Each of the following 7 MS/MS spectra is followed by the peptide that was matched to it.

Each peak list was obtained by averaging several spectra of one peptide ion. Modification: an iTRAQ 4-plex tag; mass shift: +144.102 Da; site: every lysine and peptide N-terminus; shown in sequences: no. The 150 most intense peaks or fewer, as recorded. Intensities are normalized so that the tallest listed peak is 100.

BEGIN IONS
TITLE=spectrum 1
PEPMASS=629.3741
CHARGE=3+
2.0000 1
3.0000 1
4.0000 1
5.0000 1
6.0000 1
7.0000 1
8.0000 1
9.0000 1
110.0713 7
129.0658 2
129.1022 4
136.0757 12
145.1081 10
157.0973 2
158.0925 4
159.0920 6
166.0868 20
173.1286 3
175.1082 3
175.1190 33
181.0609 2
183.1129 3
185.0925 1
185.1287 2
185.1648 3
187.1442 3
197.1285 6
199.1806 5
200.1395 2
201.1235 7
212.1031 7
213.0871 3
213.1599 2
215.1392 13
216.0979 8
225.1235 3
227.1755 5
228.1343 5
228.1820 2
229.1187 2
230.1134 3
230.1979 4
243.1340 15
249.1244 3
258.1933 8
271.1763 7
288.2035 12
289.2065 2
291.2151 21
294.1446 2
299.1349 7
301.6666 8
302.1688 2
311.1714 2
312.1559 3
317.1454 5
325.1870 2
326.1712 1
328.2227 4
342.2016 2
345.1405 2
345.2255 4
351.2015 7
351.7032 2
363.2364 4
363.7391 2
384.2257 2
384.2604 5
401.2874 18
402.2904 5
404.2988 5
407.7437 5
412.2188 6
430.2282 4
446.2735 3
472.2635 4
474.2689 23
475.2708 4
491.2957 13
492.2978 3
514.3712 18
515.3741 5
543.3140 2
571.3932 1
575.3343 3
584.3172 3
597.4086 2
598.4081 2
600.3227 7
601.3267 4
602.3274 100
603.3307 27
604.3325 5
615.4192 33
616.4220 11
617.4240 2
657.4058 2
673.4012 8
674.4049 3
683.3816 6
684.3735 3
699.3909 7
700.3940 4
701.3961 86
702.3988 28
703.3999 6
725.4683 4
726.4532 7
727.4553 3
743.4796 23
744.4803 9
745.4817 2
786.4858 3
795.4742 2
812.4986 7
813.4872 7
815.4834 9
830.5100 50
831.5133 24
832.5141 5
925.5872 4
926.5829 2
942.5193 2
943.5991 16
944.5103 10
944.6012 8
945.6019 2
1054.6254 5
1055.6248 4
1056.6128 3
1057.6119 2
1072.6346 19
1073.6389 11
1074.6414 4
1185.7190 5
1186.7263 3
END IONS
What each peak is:
175.1190 → y(1)
288.2035 → y(2)
401.2874 → y(3)
514.3712 → y(4)
615.4192 → y(5)
743.4796 → y(6)
830.5100 → y(7)
943.5991 → y(8)
1072.6346 → y(9)
1185.7190 → y(10)
258.1933 → b(1)
345.2255 → b(2)
474.2689 → b(3)
602.3274 → b(4)
701.3961 → b(5)
1056.6128 → b(8)
158.0925 → y(1)-NH3
271.1763 → y(2)-NH3
384.2604 → y(3)-NH3
597.4086 → y(5)-H2O
725.4683 → y(6)-H2O
726.4532 → y(6)-NH3
363.2364 → y(6)-H2O++
812.4986 → y(7)-H2O
813.4872 → y(7)-NH3
925.5872 → y(8)-H2O
1054.6254 → y(9)-H2O
584.3172 → b(4)-H2O
683.3816 → b(5)-H2O
684.3735 → b(5)-NH3
230.1979 → a(1)
446.2735 → a(3)
673.4012 → a(5)
173.1286 → int(LS-CO)
183.1129 → int(LS-H2O)
185.1648 → int(VL-CO)
187.1442 → int(TI-CO)
197.1285 → int(TI-H2O)
199.1806 → int(IL-CO)
200.1395 → int(QV-CO)
201.1235 → int(LS)
212.1031 → int(QT-H2O)
213.1599 → int(VL)
215.1392 → int(TI)
216.0979 → int(SQ)
225.1235 → int(LE-H2O)
227.1755 → int(IL)
228.1343 → int(QV)
230.1134 → int(QT)
243.1340 → int(LE)
299.1349 → int(SQT-H2O)
317.1454 → int(SQT)
328.2227 → int(TIL)
342.2016 → int(VLE)
345.1405 → int(SEQ)
430.2282 → int(LSQT)
145.1081 → whole tag
289.2065 → y(2) M+1
363.7391 → y(6)-H2O++ M+1
402.2904 → y(3) M+1
475.2708 → b(3) M+1
515.3741 → y(4) M+1
603.3307 → b(4) M+1
604.3325 → b(4) M+2
616.4220 → y(5) M+1
617.4240 → y(5) M+2
674.4049 → a(5) M+1
702.3988 → b(5) M+1
703.3999 → b(5) M+2
727.4553 → y(6)-NH3 M+1
744.4803 → y(6) M+1
745.4817 → y(6) M+2
831.5133 → y(7) M+1
832.5141 → y(7) M+2
926.5829 → y(8)-H2O M+1
944.6012 → y(8) M+1
945.6019 → y(8) M+2
1055.6248 → y(9)-H2O M+1
1057.6119 → b(8) M+1
1073.6389 → y(9) M+1
1074.6414 → y(9) M+2
1186.7263 → y(10) M+1
Possible peptides:
* LSEQVLELSQTILIR (prob. 0.99)
Share of listed intensity explained: 79%

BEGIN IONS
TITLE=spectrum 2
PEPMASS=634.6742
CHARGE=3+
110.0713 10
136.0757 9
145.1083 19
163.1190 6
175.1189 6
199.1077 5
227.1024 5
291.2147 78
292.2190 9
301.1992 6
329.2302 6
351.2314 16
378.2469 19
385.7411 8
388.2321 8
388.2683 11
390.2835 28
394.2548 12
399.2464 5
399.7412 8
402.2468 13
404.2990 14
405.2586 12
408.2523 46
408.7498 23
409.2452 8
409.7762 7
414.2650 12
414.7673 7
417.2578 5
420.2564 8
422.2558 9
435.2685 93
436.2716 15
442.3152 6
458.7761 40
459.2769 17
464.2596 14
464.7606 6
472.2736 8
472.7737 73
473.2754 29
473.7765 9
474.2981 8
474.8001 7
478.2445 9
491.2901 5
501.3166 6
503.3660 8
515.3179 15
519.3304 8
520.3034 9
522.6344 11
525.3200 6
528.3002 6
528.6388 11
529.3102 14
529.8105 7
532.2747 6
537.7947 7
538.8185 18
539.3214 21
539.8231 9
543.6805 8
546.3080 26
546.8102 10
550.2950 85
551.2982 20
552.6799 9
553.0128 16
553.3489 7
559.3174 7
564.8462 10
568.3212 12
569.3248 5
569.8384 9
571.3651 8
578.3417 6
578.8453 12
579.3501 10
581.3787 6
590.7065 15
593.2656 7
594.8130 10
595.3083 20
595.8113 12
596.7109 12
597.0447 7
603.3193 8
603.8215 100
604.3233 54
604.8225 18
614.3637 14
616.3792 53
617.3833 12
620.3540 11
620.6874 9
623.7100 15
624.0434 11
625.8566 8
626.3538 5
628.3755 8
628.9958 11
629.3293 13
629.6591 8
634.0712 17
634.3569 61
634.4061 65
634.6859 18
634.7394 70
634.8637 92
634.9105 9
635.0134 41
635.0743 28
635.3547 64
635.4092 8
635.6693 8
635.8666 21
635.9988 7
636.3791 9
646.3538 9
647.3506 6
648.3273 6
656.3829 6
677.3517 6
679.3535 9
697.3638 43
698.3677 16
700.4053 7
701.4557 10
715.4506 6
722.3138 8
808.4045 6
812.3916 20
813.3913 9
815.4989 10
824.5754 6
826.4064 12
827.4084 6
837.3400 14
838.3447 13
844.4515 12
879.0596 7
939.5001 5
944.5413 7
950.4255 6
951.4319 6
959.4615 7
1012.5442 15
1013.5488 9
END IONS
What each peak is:
291.2147 → y(1)
378.2469 → y(2)
435.2685 → y(3)
701.4557 → b(4)
351.2314 → b(4)++
815.4989 → b(5)
408.2523 → b(5)++
944.5413 → b(6)
472.7737 → b(6)++
546.3080 → b(7)++
603.8215 → b(8)++
677.3517 → b(9)++
417.2578 → y(3)-H2O
679.3535 → y(5)-NH3
399.2464 → b(5)-H2O++
399.7412 → b(5)-NH3++
464.2596 → b(6)-NH3++
537.7947 → b(7)-NH3++
594.8130 → b(8)-H2O++
595.3083 → b(8)-NH3++
628.9958 → parent-NH3+++
145.1083 → whole tag
292.2190 → y(1) M+1
408.7498 → b(5)++ M+1
409.2452 → b(5)++ M+2
436.2716 → y(3) M+1
464.7606 → b(6)-NH3++ M+1
473.2754 → b(6)++ M+1
473.7765 → b(6)++ M+2
546.8102 → b(7)++ M+1
595.8113 → b(8)-NH3++ M+1
604.3233 → b(8)++ M+1
604.8225 → b(8)++ M+2
629.3293 → parent-NH3+++ M+1
629.6591 → parent-NH3+++ M+2
Possible peptides:
* KIGNNEFDFNGSK (prob. 0.99)
Share of listed intensity explained: 33%

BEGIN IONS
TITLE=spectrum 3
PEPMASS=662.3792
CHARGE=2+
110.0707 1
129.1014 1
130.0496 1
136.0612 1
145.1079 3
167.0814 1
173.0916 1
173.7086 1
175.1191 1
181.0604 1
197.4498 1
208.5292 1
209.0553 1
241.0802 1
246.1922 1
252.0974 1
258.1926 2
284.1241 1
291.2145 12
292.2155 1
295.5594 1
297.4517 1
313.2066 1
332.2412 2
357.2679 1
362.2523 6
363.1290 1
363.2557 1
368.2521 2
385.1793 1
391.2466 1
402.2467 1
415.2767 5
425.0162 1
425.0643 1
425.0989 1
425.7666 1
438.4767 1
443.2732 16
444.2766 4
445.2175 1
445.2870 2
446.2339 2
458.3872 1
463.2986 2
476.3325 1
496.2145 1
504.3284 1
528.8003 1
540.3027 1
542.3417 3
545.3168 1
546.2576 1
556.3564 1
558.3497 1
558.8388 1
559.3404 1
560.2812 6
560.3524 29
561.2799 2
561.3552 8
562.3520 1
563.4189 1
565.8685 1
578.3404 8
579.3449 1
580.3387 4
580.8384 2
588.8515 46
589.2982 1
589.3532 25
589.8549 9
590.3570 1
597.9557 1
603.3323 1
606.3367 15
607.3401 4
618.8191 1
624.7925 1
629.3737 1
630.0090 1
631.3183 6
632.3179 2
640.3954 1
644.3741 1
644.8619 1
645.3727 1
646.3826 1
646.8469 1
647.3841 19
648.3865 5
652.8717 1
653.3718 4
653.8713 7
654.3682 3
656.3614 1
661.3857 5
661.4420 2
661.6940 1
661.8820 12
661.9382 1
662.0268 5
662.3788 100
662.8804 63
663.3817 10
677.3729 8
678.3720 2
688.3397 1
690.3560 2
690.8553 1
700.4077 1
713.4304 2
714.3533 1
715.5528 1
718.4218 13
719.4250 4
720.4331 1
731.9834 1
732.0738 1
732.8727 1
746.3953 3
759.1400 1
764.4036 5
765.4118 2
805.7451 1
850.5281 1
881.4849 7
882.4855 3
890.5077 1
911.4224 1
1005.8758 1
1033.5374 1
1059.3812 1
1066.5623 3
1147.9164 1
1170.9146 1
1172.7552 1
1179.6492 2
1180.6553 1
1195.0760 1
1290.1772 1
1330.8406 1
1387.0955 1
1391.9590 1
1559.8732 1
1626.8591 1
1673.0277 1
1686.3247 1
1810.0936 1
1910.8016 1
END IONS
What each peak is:
291.2145 → y(1)
362.2523 → y(2)
463.2986 → y(3)
560.3524 → y(4)
647.3841 → y(5)
718.4218 → y(6)
881.4849 → y(7)
1066.5623 → y(9)
258.1926 → b(1)
443.2732 → b(3)
606.3367 → b(4)
677.3729 → b(5)
764.4036 → b(6)
1033.5374 → b(9)
445.2870 → y(3)-H2O
542.3417 → y(4)-H2O
629.3737 → y(5)-H2O
700.4077 → y(6)-H2O
746.3953 → b(6)-H2O
415.2767 → a(3)
578.3404 → a(4)
653.3718 → parent-H2O++
653.8713 → parent-NH3++
662.3788 → parent++
173.0916 → int(TA)
145.1079 → whole tag
292.2155 → y(1) M+1
363.2557 → y(2) M+1
444.2766 → b(3) M+1
561.3552 → y(4) M+1
562.3520 → y(4) M+2
579.3449 → a(4) M+1
607.3401 → b(4) M+1
648.3865 → y(5) M+1
654.3682 → parent-NH3++ M+1
662.8804 → parent++ M+1
663.3817 → parent++ M+2
678.3720 → b(5) M+1
719.4250 → y(6) M+1
720.4331 → y(6) M+2
765.4118 → b(6) M+1
882.4855 → y(7) M+1
Possible peptides:
* LGQYASPTAK (prob. 0.99)
Share of listed intensity explained: 63%

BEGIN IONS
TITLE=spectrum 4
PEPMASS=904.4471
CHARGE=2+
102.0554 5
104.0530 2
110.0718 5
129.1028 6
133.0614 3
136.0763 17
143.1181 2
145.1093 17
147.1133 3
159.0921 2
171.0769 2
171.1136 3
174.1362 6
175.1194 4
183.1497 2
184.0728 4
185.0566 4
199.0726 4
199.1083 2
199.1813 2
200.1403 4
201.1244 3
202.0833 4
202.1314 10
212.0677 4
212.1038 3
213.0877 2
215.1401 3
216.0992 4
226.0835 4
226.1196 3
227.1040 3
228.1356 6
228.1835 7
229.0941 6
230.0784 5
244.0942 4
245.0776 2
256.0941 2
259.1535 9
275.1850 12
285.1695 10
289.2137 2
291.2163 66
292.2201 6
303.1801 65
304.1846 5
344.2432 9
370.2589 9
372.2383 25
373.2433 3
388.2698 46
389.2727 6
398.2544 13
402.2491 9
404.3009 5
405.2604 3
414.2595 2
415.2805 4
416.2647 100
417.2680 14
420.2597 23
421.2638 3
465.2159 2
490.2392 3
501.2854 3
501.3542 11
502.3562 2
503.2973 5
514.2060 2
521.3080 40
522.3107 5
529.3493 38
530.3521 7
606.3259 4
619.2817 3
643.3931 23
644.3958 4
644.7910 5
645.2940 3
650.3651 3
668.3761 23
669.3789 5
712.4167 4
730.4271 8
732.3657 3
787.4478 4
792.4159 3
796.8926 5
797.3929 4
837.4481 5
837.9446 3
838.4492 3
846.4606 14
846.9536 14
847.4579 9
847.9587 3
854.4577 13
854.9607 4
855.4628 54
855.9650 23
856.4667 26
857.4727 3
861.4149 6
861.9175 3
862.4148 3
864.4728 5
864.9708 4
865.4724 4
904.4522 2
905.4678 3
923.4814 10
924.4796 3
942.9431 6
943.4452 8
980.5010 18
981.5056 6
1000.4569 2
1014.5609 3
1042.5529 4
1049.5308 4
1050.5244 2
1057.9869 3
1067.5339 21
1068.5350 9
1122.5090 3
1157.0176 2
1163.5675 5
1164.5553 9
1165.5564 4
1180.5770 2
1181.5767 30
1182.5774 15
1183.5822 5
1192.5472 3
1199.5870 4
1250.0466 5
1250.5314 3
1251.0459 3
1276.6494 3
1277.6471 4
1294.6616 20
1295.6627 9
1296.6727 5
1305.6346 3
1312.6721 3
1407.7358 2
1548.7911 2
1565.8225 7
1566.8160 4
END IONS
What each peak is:
291.2163 → y(1)
420.2597 → y(2)
521.3080 → y(3)
668.3761 → y(4)
854.4577 → y(5)
202.1314 → b(1)
303.1801 → b(2)
416.2647 → b(3)
529.3493 → b(4)
643.3931 → b(5)
730.4271 → b(6)
787.4478 → b(7)
402.2491 → y(2)-H2O
503.2973 → y(3)-H2O
650.3651 → y(4)-H2O
923.4814 → y(6)-H3PO4
980.5010 → y(7)-H3PO4
1067.5339 → y(8)-H3PO4
1181.5767 → y(9)-H3PO4
1294.6616 → y(10)-H3PO4
1407.7358 → y(11)-H3PO4
285.1695 → b(2)-H2O
398.2544 → b(3)-H2O
712.4167 → b(6)-H2O
1042.5529 → b(9)-H3PO4
1122.5090 → b(9)-H2O
174.1362 → a(1)
275.1850 → a(2)
388.2698 → a(3)
501.3542 → a(4)
855.4628 → parent-H3PO4++
904.4522 → parent++
184.0728 → int(NS-H2O)
200.1403 → int(IN-CO)
202.0833 → int(NS)
215.1401 → int(TI)
228.1356 → int(IN)
102.0554 → immonium E
159.0921 → immonium W
145.1093 → whole tag
292.2201 → y(1) M+1
304.1846 → b(2) M+1
389.2727 → a(3) M+1
417.2680 → b(3) M+1
421.2638 → y(2) M+1
502.3562 → a(4) M+1
522.3107 → y(3) M+1
530.3521 → b(4) M+1
644.3958 → b(5) M+1
669.3789 → y(4) M+1
855.9650 → parent-H3PO4++ M+1
856.4667 → parent-H3PO4++ M+2
924.4796 → y(6)-H3PO4 M+1
981.5056 → y(7)-H3PO4 M+1
1068.5350 → y(8)-H3PO4 M+1
1182.5774 → y(9)-H3PO4 M+1
1183.5822 → y(9)-H3PO4 M+2
1295.6627 → y(10)-H3PO4 M+1
1296.6727 → y(10)-H3PO4 M+2
Possible peptides:
* GTIINSGS[Phospho]WFTEK (prob. 0.99)
Share of listed intensity explained: 69%

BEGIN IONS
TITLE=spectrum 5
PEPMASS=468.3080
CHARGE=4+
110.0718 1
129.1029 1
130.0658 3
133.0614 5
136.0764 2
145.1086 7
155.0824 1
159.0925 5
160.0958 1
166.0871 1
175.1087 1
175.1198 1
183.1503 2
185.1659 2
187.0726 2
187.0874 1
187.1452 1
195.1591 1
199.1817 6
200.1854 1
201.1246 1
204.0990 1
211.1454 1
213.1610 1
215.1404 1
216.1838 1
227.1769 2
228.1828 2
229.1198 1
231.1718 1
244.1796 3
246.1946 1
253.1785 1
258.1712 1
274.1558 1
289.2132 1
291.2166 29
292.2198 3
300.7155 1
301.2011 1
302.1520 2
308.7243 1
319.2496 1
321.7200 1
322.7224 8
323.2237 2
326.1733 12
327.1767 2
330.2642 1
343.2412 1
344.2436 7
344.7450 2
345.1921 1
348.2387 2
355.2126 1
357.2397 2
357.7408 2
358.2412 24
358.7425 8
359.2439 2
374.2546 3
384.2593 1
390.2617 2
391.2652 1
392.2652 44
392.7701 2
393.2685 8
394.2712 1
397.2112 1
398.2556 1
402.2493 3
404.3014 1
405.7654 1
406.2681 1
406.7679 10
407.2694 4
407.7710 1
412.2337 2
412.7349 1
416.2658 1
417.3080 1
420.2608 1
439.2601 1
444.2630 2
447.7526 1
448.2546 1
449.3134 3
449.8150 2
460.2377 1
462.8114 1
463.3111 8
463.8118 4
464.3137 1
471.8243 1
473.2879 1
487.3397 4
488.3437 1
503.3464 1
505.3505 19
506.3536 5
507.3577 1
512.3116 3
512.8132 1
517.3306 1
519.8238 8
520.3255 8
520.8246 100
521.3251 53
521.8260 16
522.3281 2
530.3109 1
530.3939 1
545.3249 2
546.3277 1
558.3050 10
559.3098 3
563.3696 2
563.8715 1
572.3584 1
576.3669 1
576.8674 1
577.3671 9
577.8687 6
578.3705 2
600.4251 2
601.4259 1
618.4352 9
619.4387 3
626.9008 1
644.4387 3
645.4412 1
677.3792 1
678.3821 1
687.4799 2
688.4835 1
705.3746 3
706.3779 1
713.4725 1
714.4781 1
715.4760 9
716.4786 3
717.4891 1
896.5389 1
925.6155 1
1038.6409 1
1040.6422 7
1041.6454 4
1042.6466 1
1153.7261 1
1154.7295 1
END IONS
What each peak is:
291.2166 → y(1)
392.2652 → y(2)
505.3505 → y(3)
253.1785 → y(3)++
618.4352 → y(4)
417.3080 → b(1)
530.3939 → b(2)
644.4387 → b(3)
322.7224 → b(3)++
715.4760 → b(4)
358.2412 → b(4)++
406.7679 → b(5)++
925.6155 → b(6)
463.3111 → b(6)++
1040.6422 → b(7)
520.8246 → b(7)++
1153.7261 → b(8)
577.3671 → b(8)++
626.9008 → b(9)++
374.2546 → y(2)-H2O
487.3397 → y(3)-H2O
600.4251 → y(4)-H2O
300.7155 → y(4)-H2O++
398.2556 → b(5)-NH3++
512.3116 → b(7)-NH3++
687.4799 → a(4)
183.1503 → int(PI-CO)
185.1659 → int(LV-CO)
187.1452 → int(LT-CO)
199.1817 → int(LL-CO)
201.1246 → int(ID-CO)
211.1454 → int(PI)
213.1610 → int(LV)
215.1404 → int(LT)
227.1769 → int(LL)
229.1198 → int(ID)
326.1733 → int(PID)
397.2112 → int(APID)
439.2601 → int(PIDL)
145.1086 → whole tag
200.1854 → int(LL-CO) M+1
292.2198 → y(1) M+1
323.2237 → b(3)++ M+1
327.1767 → int(PID) M+1
358.7425 → b(4)++ M+1
359.2439 → b(4)++ M+2
393.2685 → y(2) M+1
394.2712 → y(2) M+2
407.2694 → b(5)++ M+1
407.7710 → b(5)++ M+2
463.8118 → b(6)++ M+1
464.3137 → b(6)++ M+2
488.3437 → y(3)-H2O M+1
506.3536 → y(3) M+1
507.3577 → y(3) M+2
512.8132 → b(7)-NH3++ M+1
521.3251 → b(7)++ M+1
521.8260 → b(7)++ M+2
522.3281 → b(7)++ M+3
577.8687 → b(8)++ M+1
578.3705 → b(8)++ M+2
601.4259 → y(4)-H2O M+1
619.4387 → y(4) M+1
645.4412 → b(3) M+1
688.4835 → a(4) M+1
716.4786 → b(4) M+1
717.4891 → b(4) M+2
1041.6454 → b(7) M+1
1042.6466 → b(7) M+2
1154.7295 → b(8) M+1
Possible peptides:
* KINAPIDLVLLTK (prob. 0.99)
Share of listed intensity explained: 78% | Species: Plasmodium falciparum

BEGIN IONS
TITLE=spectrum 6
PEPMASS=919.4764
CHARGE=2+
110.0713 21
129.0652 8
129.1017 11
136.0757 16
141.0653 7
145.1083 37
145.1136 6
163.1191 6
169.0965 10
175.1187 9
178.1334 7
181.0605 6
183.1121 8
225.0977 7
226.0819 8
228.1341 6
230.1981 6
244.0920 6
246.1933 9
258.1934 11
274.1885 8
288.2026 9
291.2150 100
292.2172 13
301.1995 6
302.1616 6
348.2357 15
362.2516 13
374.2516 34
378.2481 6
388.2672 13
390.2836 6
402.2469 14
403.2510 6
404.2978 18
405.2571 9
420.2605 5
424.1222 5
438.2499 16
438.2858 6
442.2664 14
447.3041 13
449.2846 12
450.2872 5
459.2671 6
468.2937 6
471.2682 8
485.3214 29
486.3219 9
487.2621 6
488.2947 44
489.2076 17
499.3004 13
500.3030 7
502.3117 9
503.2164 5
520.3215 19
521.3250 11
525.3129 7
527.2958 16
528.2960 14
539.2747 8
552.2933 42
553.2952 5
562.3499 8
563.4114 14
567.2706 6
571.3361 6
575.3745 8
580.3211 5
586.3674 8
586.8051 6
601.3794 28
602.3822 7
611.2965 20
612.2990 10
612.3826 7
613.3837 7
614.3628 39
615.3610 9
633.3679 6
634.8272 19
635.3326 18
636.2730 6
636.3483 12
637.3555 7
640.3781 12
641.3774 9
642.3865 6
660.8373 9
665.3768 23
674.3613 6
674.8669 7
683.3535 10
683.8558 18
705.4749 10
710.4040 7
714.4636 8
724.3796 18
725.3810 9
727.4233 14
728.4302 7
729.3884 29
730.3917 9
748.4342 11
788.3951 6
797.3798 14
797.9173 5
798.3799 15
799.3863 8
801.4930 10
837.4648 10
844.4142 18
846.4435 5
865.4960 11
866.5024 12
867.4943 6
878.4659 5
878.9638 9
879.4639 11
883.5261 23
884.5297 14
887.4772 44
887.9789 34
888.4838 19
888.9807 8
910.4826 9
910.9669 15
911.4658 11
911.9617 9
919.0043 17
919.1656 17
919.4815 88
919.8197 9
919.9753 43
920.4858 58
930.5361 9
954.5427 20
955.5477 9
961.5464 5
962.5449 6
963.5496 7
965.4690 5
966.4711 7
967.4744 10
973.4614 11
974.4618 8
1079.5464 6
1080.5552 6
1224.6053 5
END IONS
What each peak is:
291.2150 → y(1)
438.2499 → y(2)
552.2933 → y(3)
665.3768 → y(4)
865.4960 → y(6)
258.1934 → b(1)
485.3214 → b(3)
614.3628 → b(4)
729.3884 → b(5)
844.4142 → b(6)
973.4614 → b(7)
274.1885 → y(1)-NH3
374.2516 → y(2)-CH4SO
488.2947 → y(3)-CH4SO
601.3794 → y(4)-CH4SO
714.4636 → y(5)-CH4SO
801.4930 → y(6)-CH4SO
930.5361 → y(7)-CH4SO
468.2937 → b(3)-NH3
230.1981 → a(1)
586.3674 → a(4)
887.4772 → parent-CH4SO++
910.9669 → parent-NH3++
919.4815 → parent++
145.1083 → whole tag
292.2172 → y(1) M+1
486.3219 → b(3) M+1
553.2952 → y(3) M+1
602.3822 → y(4)-CH4SO M+1
615.3610 → b(4) M+1
730.3917 → b(5) M+1
866.5024 → y(6) M+1
867.4943 → y(6) M+2
887.9789 → parent-CH4SO++ M+1
888.4838 → parent-CH4SO++ M+2
888.9807 → parent-CH4SO++ M+3
911.4658 → parent-NH3++ M+1
911.9617 → parent-NH3++ M+2
919.9753 → parent++ M+1
920.4858 → parent++ M+2
974.4618 → b(7) M+1
Possible peptides:
* IINEDDESLLNM[Oxidation]K (prob. 0.99)
Share of listed intensity explained: 47%

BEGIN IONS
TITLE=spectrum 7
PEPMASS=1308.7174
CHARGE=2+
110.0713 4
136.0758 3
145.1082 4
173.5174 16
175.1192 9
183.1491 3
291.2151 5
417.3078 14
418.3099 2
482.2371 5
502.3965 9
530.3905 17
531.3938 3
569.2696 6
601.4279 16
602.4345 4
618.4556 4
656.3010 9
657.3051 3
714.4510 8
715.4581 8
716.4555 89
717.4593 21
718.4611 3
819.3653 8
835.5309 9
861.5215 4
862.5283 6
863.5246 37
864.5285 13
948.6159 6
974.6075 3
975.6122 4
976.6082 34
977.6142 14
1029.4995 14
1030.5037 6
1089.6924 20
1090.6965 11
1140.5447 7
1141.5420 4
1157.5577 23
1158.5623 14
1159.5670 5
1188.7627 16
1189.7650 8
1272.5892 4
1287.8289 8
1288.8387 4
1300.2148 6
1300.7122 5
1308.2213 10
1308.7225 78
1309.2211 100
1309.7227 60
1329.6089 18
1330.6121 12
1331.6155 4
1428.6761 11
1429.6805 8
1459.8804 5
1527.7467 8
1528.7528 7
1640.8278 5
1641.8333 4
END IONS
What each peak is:
175.1192 → y(1)
482.2371 → y(4)
569.2696 → y(5)
656.3010 → y(6)
819.3653 → y(7)
1029.4995 → y(9)
1157.5577 → y(10)
1272.5892 → y(11)
1329.6089 → y(12)
1428.6761 → y(13)
1527.7467 → y(14)
1640.8278 → y(15)
417.3078 → b(1)
530.3905 → b(2)
601.4279 → b(3)
716.4555 → b(4)
863.5246 → b(5)
976.6082 → b(6)
1089.6924 → b(7)
1188.7627 → b(8)
1287.8289 → b(9)
1459.8804 → b(11)
502.3965 → a(2)
835.5309 → a(5)
948.6159 → a(6)
1300.2148 → parent-NH3++
1308.7225 → parent++
136.0758 → immonium Y
145.1082 → whole tag
418.3099 → b(1) M+1
531.3938 → b(2) M+1
602.4345 → b(3) M+1
657.3051 → y(6) M+1
717.4593 → b(4) M+1
718.4611 → b(4) M+2
864.5285 → b(5) M+1
977.6142 → b(6) M+1
1030.5037 → y(9) M+1
1090.6965 → b(7) M+1
1158.5623 → y(10) M+1
1159.5670 → y(10) M+2
1189.7650 → b(8) M+1
1288.8387 → b(9) M+1
1300.7122 → parent-NH3++ M+1
1309.2211 → parent++ M+1
1309.7227 → parent++ M+2
1330.6121 → y(12) M+1
1331.6155 → y(12) M+2
1429.6805 → y(13) M+1
1528.7528 → y(14) M+1
1641.8333 → y(15) M+1
Possible peptides:
* KIADFIIVVGDQPIYSSGYSR (prob. 0.99)
Share of listed intensity explained: 90% | Species: Plasmodium falciparum

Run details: Species sampled: Plasmodium falciparum. The data were collected using HCD fragmentation.